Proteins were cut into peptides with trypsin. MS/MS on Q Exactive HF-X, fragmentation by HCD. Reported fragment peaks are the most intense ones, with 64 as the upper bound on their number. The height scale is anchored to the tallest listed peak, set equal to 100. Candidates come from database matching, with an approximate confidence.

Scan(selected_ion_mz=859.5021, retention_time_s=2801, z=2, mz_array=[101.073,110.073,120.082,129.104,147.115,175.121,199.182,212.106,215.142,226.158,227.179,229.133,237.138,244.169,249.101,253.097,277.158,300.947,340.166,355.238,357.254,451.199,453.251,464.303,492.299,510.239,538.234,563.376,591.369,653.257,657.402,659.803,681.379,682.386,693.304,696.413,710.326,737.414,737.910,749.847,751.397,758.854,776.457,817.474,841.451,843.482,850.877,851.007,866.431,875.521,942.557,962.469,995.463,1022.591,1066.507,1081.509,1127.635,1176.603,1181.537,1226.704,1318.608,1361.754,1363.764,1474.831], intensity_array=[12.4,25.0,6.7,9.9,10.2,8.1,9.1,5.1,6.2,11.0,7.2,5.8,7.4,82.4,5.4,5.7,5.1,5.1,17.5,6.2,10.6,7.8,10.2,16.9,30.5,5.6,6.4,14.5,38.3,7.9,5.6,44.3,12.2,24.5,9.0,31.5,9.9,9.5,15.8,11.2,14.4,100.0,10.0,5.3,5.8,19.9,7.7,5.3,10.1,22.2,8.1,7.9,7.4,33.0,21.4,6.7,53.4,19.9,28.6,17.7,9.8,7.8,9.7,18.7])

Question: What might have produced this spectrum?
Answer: LLQHVGQVFPNQLPK, 0.99

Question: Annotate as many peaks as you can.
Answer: 101.073 (imm(Q)), 110.073 (imm(H)), 120.082 (imm(F)), 129.104 (y1-H2O+), 147.115 (y1+), 199.182 (a2+), 212.106 (internal PN), 226.158 (y2-H2O+), 227.179 (b2+), 237.138 (internal HV), 244.169 (y2+), 340.166 (internal PNQ), 355.238 (b3+), 357.254 (y3+), 453.251 (internal PNQL), 464.303 (a4+), 492.299 (b4+), 563.376 (a5+), 591.369 (b5+), 681.379 (b12++), 682.386 (y12++), 696.413 (y6+), 776.457 (b7+), 843.482 (y7+), 875.521 (b8+), 942.557 (y8+), 1022.591 (b9+), 1127.635 (y10+), 1226.704 (y11+), 1361.754 (b12+), 1363.764 (y12+), 1474.831 (b13+)
Probably co-isolated: SDPTHDAEDATAFWR [z=2] - 175.121 (y1+), 538.234 (b5+), 653.257 (b6+), 751.397 (y6+), 866.431 (y7+), 1066.507 (y9+), 1181.537 (y10+)